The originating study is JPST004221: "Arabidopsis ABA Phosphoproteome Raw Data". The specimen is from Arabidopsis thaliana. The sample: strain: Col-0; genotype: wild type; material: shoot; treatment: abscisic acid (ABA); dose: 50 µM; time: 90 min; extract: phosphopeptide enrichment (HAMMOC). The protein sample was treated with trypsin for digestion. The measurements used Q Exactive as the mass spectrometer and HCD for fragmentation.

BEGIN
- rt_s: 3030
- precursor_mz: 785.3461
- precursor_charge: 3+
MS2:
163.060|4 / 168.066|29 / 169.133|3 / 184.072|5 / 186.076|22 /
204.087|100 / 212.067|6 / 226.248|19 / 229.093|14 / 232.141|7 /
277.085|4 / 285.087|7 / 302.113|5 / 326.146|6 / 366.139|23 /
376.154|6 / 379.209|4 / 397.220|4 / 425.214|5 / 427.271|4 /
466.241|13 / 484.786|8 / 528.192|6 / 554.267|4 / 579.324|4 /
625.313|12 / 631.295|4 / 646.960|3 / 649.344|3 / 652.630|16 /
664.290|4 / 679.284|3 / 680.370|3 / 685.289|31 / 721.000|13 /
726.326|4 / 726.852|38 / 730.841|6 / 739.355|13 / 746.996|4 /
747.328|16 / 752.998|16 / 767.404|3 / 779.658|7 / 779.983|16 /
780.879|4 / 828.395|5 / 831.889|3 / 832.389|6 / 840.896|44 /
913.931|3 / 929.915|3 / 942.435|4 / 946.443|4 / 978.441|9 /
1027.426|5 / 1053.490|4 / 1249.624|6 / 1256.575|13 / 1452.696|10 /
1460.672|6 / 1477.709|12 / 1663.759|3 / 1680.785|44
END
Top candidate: NNPVGDN(+876.32)STLSFGR, highly likely
Mods: an N-glycan of composition HexNAc2Hex2Fuc1 on N7
Formula: C95H152N22O47
Calculated mass: 2353.0180 Da
What each peak is:
  168.066 HexNAc-2H2O oxonium
  186.076 HexNAc-H2O oxonium
  204.087 HexNAc oxonium
  212.067 b2-NH3
  229.093 b2
  232.141 y2
  326.146 b3
  366.139 HexHexNAc oxonium
  379.209 y3
  397.220 a4
  425.214 b4
  466.241 y4
  528.192 Hex2HexNAc oxonium
  579.324 y5
  625.313 y12++
  680.370 y6
  739.355 Y0++
  767.404 y7
  840.896 Y1++
  913.931 Y1+Fuc++
  942.435 Y2++
  1053.490 y10
  1249.624 y12
  1477.709 Y0
  1680.785 Y1